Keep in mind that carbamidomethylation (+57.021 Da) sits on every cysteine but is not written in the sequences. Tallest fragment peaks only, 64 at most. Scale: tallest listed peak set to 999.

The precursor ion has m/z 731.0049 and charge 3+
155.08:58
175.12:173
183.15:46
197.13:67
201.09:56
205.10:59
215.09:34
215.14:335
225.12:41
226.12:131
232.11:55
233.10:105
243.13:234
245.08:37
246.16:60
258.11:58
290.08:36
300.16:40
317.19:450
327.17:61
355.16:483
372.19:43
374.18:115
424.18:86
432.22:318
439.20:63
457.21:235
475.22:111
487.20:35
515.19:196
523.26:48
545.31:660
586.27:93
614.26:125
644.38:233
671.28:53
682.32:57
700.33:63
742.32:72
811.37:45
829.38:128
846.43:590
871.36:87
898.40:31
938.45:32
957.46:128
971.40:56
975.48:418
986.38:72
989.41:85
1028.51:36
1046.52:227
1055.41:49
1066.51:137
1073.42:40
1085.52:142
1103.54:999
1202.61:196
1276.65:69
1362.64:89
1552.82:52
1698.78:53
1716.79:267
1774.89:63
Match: EIMTPGAECVGAEDSVLDAAR
Conf.: almost certain, 99%
Modifications: only the fixed ones
Chemical formula: C89H147N25O35S2
Error: -0.2 ppm
Explained intensity: 86%
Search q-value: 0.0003
Protein match: Hypoxic response protein 1 (hrp1, A0ABY3YTF8)
Interpreted peaks:
- 175.12: y1
- 246.16: y2
- 317.19: y3
- 432.22: y4
- 545.31: y5
- 644.38: y6
- 846.43: y8
- 975.48: y9
- 1046.52: y10
- 1103.54: y11
- 1202.61: y12
- 1362.64: y13
- 1716.79: y17
- 243.13: b2
- 374.18: b3
- 475.22: b4
- 700.33: b7
- 829.38: b8
- 989.41: b9
- 957.46: y9-18
- 1028.51: y10-18
- 1085.52: y11-18
- 1698.78: y17-18
- 225.12: b2-18
- 457.21: b4-18
- 682.32: b7-18
- 811.37: b8-18
- 971.40: b9-18
- 215.14: a2
- 155.08: PG internal
- 201.09: AE internal
- 205.10: MT-28 internal
- 215.09: MT-18 internal
- 226.12: PGA internal
- 233.10: MT internal
- 245.08: ED internal
- 258.11: GAE internal
- 290.08: EC internal
- 327.17: TPGA internal
- 355.16: PGAE internal
- 515.19: PGAEC internal
- 614.26: PGAECV internal

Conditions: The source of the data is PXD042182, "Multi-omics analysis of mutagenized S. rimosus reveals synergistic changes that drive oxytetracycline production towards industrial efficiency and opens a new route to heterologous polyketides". Species sampled: Streptomyces rimosus subsp. rimosus. The protein sample was treated with trypsin for digestion. What were the spectra measured on? Q Exactive HF. Fragments with a clear isotope pattern were recalculated as singly charged ions.